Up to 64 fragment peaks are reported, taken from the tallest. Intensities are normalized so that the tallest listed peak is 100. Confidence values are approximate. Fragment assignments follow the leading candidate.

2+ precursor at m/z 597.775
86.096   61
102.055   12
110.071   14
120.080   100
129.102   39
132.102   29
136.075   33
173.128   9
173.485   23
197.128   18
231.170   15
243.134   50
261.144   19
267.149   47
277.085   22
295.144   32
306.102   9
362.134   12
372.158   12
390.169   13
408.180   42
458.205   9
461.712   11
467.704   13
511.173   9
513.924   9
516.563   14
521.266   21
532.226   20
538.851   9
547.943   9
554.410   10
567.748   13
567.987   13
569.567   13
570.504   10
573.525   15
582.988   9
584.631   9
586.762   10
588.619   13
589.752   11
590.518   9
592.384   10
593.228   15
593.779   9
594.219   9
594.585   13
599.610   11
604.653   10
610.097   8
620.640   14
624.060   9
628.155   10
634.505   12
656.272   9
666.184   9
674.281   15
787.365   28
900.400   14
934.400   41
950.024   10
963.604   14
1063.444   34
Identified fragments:
| m/z | ion |
|---|---|
| 132.102 | y1 +L |
| 261.144 | y2 +E |
| 408.180 | y3 +M(ox) |
| 521.266 | y4 +I |
| 900.400 | y7 +YSE |
| 295.144 | b2 +FF |
| 458.205 | b3 +Y |
| 674.281 | b5 +SE |
| 787.365 | b6 +I |
| 934.400 | b7 +M(ox) |
| 1063.444 | b8 +E |
| 243.134 | y2-H2O |
| 390.169 | y3-H2O |
| 656.272 | b5-H2O |
| 267.149 | a2 |
| 277.085 | int(M(ox)E) |
| 86.096 | imm. L/I |
| 102.055 | imm. E |
| 120.080 | imm. F |
| 136.075 | imm. Y |
Shortlist: {"FFYSEIM(ox)EL": "99%"}
Modified residues: oxidation on M7
Theoretical neutral mass: 1193.5315 Da
Explained intensity: 54%
Bond coverage: 6 of 8
Species: Homo sapiens

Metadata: Material from Homo sapiens was analysed. Recorded for this sample: run type: fraction series; strain: SK-N-MC expressing HLA-A*02:01; material: cells; health: Ewing sarcoma; treatment: interferon gamma; dose: 100 IU/mL; time: 24 h; extract: HLA class I peptides (bb7.2 immunoprecipitation); fraction: 4. No protease was added before measurement. The fragmentation method was HCD, and the measurements were made on Orbitrap Fusion.